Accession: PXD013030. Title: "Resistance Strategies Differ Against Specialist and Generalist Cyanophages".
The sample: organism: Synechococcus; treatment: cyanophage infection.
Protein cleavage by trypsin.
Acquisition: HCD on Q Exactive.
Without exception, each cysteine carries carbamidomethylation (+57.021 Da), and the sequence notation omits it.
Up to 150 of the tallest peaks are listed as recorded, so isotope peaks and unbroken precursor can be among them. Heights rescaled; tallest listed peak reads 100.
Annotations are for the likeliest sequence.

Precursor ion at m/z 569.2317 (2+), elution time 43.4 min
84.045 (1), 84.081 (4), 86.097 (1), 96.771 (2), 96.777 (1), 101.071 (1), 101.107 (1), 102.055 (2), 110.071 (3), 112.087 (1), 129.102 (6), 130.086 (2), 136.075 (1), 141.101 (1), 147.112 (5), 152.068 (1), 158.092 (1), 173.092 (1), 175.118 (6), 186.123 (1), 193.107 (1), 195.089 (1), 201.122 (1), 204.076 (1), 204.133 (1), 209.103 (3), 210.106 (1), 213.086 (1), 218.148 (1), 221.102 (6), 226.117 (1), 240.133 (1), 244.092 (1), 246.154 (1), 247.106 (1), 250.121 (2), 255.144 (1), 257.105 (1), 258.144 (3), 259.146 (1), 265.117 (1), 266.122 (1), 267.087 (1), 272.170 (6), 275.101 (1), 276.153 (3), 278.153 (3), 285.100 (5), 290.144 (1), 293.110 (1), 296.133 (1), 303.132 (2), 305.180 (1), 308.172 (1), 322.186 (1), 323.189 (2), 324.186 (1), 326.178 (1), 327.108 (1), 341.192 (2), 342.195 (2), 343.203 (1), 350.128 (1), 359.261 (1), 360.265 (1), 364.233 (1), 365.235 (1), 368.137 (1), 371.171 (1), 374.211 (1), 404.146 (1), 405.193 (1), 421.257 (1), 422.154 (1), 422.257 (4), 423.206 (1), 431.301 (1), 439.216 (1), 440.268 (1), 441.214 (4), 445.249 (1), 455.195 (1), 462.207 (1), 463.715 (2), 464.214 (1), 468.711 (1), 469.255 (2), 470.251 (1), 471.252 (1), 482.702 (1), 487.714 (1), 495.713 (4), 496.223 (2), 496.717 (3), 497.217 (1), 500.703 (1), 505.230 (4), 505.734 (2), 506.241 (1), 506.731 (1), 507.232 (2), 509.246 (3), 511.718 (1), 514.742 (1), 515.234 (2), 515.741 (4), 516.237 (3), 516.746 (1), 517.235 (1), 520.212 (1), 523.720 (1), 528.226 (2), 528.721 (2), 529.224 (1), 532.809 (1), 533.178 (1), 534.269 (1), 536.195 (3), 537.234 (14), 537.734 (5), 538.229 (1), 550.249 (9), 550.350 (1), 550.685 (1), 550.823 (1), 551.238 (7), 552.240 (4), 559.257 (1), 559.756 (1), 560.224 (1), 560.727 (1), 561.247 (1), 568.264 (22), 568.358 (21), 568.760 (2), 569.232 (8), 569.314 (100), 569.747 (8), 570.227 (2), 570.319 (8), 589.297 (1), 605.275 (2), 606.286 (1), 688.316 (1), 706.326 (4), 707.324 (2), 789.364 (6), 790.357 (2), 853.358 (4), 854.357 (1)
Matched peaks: y1 +R at 175.12 | y2 +A at 246.15 | y3 +Q at 374.21 | y4 +A at 445.25 | y5 +C at 605.28 | y6 +T at 706.33 | y7 +M(+15.99) at 853.36 | y8++ +H at 495.71 | b2 +M(+15.99)H at 285.10 | b4 +M(+15.99)T at 533.18 | y1-NH3 at 158.09 | y6-H2O at 688.32 | y7-CH4SO at 789.36 | y8-CH4SO++ at 463.72 | b2-CH4SO at 221.10 | b2-H2O at 267.09 | b3-CH4SO at 368.14 | a2 at 257.11 | parent-CH4SO++ at 537.23 | parent-H2O++ at 560.22 | parent++ at 569.23 | Imm-Q-NH3 at 84.05 | Imm-Q at 101.07 | Imm-H at 110.07 | Imm-R-NH3 at 112.09 | y8-CH4SO++ isotope at 464.21 | parent-CH4SO++ isotope at 537.73 | parent-H2O++ isotope at 560.73 | y6 isotope at 707.32 | y7 isotope at 854.36
Call: M(+15.99)HM(+15.99)TCAQAR
Match probability: 0.99
Chemical formula: C42H72N16O15S3
Calculated monoisotopic mass: 1136.4525 Da
Precursor mass error: -3.2 ppm
Bonds covered: 8 of 8
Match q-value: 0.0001